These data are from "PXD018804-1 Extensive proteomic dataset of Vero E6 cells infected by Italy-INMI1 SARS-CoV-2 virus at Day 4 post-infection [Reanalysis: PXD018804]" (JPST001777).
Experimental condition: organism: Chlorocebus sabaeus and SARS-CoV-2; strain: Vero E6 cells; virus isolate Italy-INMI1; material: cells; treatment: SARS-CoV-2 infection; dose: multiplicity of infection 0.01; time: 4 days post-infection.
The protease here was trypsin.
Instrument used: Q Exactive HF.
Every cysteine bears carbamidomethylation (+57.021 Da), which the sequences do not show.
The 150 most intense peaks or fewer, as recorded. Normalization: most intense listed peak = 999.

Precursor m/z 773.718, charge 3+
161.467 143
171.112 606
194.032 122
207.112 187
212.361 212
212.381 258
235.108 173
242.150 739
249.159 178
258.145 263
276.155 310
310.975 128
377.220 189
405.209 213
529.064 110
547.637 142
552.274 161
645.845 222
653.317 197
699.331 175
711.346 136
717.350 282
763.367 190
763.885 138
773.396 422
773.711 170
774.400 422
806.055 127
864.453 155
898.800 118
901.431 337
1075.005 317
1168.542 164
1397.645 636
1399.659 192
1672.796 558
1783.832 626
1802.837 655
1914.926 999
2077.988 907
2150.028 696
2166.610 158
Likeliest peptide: GIAYIEFKTEADAEKTFEEK (very strong, 99%)
Modified residues: none; Cleavages seen: 11 of 19; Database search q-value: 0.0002; Residues whose order the peaks leave open: G1-I2, T9-K15, E19-K20
Peak identities: y2 276.155; y4 552.274; y5 653.317; y12 1397.645; y12++ 699.331; y13++ 763.367; y14 1672.796; y15++ 901.431; y17 2077.988; y18++ 1075.005; b2 171.112; b3 242.150; b4 405.209; b17 1914.926; y2-H2O 258.145; y15-H2O 1783.832; a4 377.220; precursor+++ 773.711; int(AY-CO) 207.112; int(AY) 235.108